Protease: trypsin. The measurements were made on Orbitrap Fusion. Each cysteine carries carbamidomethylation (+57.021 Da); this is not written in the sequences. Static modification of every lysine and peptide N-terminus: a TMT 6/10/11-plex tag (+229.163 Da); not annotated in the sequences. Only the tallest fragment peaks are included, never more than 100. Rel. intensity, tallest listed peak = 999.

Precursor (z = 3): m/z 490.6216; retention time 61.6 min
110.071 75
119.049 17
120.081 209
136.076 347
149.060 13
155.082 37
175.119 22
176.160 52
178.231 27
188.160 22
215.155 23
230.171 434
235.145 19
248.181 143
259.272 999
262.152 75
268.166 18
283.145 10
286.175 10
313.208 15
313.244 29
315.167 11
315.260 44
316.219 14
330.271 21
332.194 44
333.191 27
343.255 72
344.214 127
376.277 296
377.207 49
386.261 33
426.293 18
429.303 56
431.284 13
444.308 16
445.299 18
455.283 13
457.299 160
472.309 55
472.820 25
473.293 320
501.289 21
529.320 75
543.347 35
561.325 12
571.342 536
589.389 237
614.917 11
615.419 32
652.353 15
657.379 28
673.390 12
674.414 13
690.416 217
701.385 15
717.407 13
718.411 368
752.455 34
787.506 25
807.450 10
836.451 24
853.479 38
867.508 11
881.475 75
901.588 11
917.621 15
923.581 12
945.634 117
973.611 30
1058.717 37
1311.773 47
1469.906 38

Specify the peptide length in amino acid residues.
8 residues long.

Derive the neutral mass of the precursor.
From (m/z − 1.00728) × 3 we get 1468.843 Da.

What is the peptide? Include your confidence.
{"NINFYVNK": 0.99}

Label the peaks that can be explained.
376.277 [y1 +K], 589.389 [y3 +VN], 752.455 [y4 +Y], 344.214 [b1 +N], 457.299 [b2 +I], 571.342 [b3 +N], 718.411 [b4 +F], 881.475 [b5 +Y], 472.309 [y2-H2O], 473.293 [y2-NH3], 701.385 [b4-NH3], 316.219 [a1], 429.303 [a2], 543.347 [a3], 690.416 [a4], 853.479 [a5], 120.081 [immonium F], 136.076 [immonium Y], 230.171 [tag ion]

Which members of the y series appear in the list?
y1, y3 and y4.

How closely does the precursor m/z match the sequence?
The mass error is -1.0 ppm, as the calculated m/z is 490.6221.

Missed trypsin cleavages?
Missed cleavages: none.

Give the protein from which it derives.
Uncharacterized protein YrkN (yrkN, P54441), residues 132 to 139.